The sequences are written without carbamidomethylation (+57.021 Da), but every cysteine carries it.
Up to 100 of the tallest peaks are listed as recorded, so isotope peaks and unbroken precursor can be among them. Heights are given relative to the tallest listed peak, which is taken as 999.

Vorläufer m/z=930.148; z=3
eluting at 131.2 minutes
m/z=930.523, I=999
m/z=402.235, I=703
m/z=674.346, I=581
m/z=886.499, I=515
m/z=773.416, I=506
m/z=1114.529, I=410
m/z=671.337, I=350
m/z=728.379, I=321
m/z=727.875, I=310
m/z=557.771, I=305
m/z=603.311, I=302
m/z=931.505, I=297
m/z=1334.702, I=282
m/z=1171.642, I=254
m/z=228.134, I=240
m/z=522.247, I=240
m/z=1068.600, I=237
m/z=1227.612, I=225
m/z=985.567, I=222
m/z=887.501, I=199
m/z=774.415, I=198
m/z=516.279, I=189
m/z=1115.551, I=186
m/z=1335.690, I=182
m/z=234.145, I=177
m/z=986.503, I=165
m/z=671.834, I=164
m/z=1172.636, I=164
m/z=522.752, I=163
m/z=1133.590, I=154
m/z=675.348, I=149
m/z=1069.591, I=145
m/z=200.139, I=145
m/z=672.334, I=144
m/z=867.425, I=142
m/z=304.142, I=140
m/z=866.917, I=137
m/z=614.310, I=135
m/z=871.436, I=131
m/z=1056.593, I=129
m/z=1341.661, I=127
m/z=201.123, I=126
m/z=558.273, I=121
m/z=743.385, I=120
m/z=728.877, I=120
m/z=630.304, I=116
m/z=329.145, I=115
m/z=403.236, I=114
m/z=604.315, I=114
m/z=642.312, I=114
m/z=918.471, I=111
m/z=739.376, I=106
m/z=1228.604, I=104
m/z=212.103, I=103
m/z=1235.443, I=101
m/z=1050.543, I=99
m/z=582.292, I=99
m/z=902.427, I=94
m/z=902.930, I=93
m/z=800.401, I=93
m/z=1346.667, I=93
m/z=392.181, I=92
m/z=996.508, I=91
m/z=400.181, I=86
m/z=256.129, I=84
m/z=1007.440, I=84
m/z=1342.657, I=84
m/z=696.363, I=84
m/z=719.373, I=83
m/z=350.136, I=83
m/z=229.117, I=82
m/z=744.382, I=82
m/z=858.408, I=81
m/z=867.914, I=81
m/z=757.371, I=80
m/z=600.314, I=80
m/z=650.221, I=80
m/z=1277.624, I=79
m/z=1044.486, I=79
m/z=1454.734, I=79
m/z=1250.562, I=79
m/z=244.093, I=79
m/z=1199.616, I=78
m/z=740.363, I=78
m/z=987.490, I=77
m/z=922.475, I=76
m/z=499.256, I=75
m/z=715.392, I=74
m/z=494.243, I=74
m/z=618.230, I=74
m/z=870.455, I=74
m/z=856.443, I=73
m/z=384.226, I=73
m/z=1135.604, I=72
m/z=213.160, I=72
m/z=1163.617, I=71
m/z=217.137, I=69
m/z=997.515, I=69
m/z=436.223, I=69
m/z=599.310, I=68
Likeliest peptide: M[Oxidation]RPGTALGADGALNLYDAVLVASNPASK (0.95)
Modified residues: oxidation on M1
Elemental formula: C120H198N34O40S
Explained intensity: 69%
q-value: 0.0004
Neutral mass: 2787.422 Da
Termini: one end was not made by the enzyme
Peak annotations: 200.139 internal-LN-CO | 212.103 internal-NP | 213.160 internal-VL | 228.134 internal-LN | 234.145 y2 | 244.093 internal-GAD | 256.129 internal-PGT | 304.142 b2 | 350.136 internal-YDA | 384.226 y4-H2O | 392.181 internal-LYD | 402.235 y4 | 403.236 y4 M+1 | 436.223 b9++ | 499.256 y5-NH3 | 516.279 y5 | 522.247 b11++ | 522.752 b11++ M+1 | 557.771 b12++ | 558.273 b12++ M+1 | 603.311 y6 | 604.315 y6 M+1 | 614.310 b13++ | 630.304 b6 | 671.337 b14++ | 671.834 b14++ M+1 | 672.334 b14++ M+2 | 674.346 y7 | 675.348 y7 M+1 | 715.392 y14-H2O++ | 719.373 b15-NH3++ | 727.875 b15++ | 728.379 b15++ M+1 | 728.877 b15++ M+2 | 743.385 b7 | 744.382 b7 M+1 | 773.416 y8 | 774.415 y8 M+1 | 800.401 b8 | 858.408 b17-NH3++ | 866.917 b17++ | 867.425 b17++ M+1 | 871.436 b9 | 886.499 y9 | 887.501 y9 M+1 | 902.427 b18++ | 902.930 b18++ M+1 | 922.475 b10-CH4SO | 985.567 y10 | 986.503 y20-NH3++ | 1056.593 y11 | 1114.529 b12 | 1163.617 b13-CH4SO | 1171.642 y12 | 1172.636 y12 M+1 | 1199.616 a13 | 1227.612 b13 | 1334.702 y13 | 1341.661 b14 | 1342.657 b14 M+1 | 1454.734 b15

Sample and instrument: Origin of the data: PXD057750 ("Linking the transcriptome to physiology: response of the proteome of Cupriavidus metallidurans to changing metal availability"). The sample was obtained from Cupriavidus metallidurans CH34. Sample conditions: medium: Tris-buffered mineral salt medium with sodium gluconate. The proteins underwent trypsin digestion. Run on Orbitrap Exploris 480, fragmented with HCD.